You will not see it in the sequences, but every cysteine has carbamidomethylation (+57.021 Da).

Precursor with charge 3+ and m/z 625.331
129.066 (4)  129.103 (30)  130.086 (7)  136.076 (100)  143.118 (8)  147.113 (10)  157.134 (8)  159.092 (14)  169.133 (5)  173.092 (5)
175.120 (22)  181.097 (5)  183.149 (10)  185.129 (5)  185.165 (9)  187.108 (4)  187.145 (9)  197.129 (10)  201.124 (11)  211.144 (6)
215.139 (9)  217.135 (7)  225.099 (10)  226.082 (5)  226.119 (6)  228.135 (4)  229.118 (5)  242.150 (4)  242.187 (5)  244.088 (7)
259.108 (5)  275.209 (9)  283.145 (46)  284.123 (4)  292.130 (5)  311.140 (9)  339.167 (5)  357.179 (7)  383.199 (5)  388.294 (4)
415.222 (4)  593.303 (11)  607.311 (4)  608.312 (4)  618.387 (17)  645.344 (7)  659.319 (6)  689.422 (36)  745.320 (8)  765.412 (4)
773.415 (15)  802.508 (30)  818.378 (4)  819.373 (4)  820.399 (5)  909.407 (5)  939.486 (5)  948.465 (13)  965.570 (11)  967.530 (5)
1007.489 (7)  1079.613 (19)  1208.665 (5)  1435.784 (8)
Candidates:
  FYQDLQNYLATELKK (confidence 0.99)
Elemental formula: C87H132N20O26; Monoisotopic mass: 1872.9622 Da; Explained intensity: 61%; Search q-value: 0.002; Protein match: Exodeoxyribonuclease III (xthA, A0A7H8UI27); Neutral mass: 1872.971 Da
Fragment ions: 129.103 y1-H2O; 130.086 y1-NH3; 136.076 Y immonium; 147.113 y1; 157.134 int. LA-CO; 173.092 int. AT; 185.129 int. LA; 201.124 int. DL-CO; 229.118 int. DL; 242.150 int. LQ; 242.187 int. LK; 275.209 y2; 283.145 a2; 292.130 int. YQ; 311.140 b2; 357.179 int. QDL; 388.294 y3; 415.222 int. LATE; 618.387 y5; 689.422 y6; 773.415 y13-H2O 2+; 802.508 y7; 909.407 b7; 965.570 y8; 1079.613 y9; 1435.784 y12

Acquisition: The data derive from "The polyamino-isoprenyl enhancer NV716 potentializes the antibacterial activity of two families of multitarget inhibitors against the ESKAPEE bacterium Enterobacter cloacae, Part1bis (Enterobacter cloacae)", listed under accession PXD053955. Source organism: Enterobacter cloacae. Recorded for this sample: strain: ATCC 23355; material: cell lysate; extract: streptavidin enrichment of click-labelled proteins. The proteins underwent trypsin digestion. MS instrument: Q Exactive Plus. Note that fragments of known charge are reported as if singly charged.